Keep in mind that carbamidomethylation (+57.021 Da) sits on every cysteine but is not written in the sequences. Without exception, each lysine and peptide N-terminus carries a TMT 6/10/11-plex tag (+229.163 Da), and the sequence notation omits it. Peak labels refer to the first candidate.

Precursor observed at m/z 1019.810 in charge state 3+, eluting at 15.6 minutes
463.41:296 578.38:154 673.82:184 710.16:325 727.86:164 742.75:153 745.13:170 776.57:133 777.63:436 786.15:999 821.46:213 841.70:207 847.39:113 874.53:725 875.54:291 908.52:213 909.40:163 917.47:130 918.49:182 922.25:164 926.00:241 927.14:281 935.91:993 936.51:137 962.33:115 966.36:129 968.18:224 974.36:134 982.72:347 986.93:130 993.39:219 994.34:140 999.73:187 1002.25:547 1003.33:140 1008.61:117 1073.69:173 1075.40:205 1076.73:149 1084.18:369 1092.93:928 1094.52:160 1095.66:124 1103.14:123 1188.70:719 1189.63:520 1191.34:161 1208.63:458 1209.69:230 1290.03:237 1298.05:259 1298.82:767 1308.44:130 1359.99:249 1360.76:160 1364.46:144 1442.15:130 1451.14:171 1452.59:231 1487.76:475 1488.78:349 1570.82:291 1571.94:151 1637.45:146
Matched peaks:
mz,ion
463.41,y2+
578.38,y3+
786.15,y12++
821.46,y5+
874.53,b7+
875.54,b7+ isotope
908.52,y6+
935.91,y15++
982.72,b17++
993.39,y16++
1002.25,b18-H2O++
1073.69,b9+
1092.93,y18++
1094.52,y8+
1095.66,y8+ isotope
1188.70,b10+
1189.63,b10+ isotope
1208.63,y9+
1209.69,y9+ isotope
1298.05,b23++
1364.46,y24++
1487.76,b13+
1488.78,b13+ isotope
1570.82,y12+
1571.94,y12+ isotope
Putative IDs:
- TLNGGSDAQDGNQPQHNGESNEDSK, probability 99%
Mods: only the fixed ones
Chemical formula: C116[13C]8H195N37[15N]2O51
Calculated mass: 3056.4073 Da
Bond coverage: 11 of 24
Protein's organism: Homo sapiens
Observed mass: 3056.408 Da

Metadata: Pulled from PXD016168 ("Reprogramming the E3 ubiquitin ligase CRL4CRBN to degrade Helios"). The material is from Homo sapiens. Sample conditions: run type: fraction series; strain: Jurkat; material: cells; health: T-cell acute lymphoblastic leukemia cell line; time: 4 hours; tmt channels: vehicle (DMSO) x3, ALV1 1 µM, ALV2 1 µM; fraction: 16. The digesting enzyme was trypsin. Which instrument and fragmentation? Orbitrap Fusion Lumos and CID. Fragment m/z values are accurate only to about 0.5.